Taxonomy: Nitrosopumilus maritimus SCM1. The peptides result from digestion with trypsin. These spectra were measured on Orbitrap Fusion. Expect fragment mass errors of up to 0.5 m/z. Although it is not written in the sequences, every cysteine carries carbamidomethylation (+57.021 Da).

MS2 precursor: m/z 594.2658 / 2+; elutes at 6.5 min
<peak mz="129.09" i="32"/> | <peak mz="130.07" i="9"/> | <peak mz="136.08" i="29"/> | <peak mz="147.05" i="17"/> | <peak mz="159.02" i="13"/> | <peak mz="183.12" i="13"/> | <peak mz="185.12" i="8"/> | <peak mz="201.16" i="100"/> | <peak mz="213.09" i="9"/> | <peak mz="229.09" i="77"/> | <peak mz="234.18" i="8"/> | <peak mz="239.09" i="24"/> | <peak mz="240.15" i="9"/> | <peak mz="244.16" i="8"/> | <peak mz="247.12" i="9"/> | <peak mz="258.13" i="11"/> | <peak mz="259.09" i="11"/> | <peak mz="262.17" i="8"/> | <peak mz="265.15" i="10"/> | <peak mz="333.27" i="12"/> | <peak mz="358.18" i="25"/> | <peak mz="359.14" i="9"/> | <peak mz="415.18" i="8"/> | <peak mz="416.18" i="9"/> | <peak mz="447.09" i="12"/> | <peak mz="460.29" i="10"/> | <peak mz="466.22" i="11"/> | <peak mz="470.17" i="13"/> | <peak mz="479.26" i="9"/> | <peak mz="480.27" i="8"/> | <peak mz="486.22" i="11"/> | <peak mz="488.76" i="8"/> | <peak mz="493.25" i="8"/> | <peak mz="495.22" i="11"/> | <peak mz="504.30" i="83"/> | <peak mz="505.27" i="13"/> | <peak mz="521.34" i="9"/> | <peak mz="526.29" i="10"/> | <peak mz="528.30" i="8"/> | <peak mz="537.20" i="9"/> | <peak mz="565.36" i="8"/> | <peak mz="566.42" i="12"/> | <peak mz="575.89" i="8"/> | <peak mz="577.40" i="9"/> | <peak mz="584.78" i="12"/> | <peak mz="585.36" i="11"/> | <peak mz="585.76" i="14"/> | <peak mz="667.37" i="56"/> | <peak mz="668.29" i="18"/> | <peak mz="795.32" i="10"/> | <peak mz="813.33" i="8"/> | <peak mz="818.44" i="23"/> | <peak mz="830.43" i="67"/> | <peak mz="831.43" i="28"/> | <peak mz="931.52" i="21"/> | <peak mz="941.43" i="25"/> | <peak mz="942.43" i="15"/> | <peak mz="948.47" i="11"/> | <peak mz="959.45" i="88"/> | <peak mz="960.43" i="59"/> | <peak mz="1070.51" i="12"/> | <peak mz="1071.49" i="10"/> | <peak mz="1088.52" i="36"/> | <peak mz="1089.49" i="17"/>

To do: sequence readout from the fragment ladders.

In neutral form, the 2+ precursor at m/z 594.2658 has a mass of 1186.517 Da.

y series read C-terminus first; origin at water plus a proton (19.018):
y1 147.05: +128.03 = K/Q
y? 333.27: +186.22 = tentatively W, or A + D, or E + G, or S + V, order unknown
y? 504.30: +171.03 = tentatively G + N, order unknown
y? 667.37: +163.07 = Y
y? 830.43: +163.06 = Y
y? 959.45: +129.02 = E
y? 1088.52: +129.07 = E
The last y ion falls 99.00 short of MH+, which corresponds to V

b ions: N-terminus first, starting mass one proton (1.007):
b2 229.09: +228.08 = tentatively D + L/I, or E + V, or M + P, or N + N, order unknown
b3 358.18: +129.09 = E
b4 521.34: +163.16 = Y

What the steps support is VEEYY<171.03><186.22>(K/Q); they leave the rest open.

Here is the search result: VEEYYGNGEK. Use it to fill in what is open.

171.03 Da is GN, whose residues add up to 171.064.
186.22 Da is GE, whose residues add up to 186.064.
Calculated mass 1186.514 Da; observed 1186.517 Da.

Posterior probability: 0.99
Interpreted peaks: 129.09 (y1-H2O) | 136.08 (Y immonium) | 147.05 (y1) | 201.16 (a2) | 229.09 (b2) | 333.27 (y3) | 358.18 (b3) | 493.25 (a4) | 504.30 (y5) | 505.27 (y5 iso1) | 521.34 (b4) | 585.36 (precursor-H2O++) | 667.37 (y6) | 668.29 (y6 iso1) | 830.43 (y7) | 831.43 (y7 iso1) | 941.43 (y8-H2O) | 959.45 (y8) | 960.43 (y8 iso1) | 1070.51 (y9-H2O) | 1088.52 (y9) | 1089.49 (y9 iso1)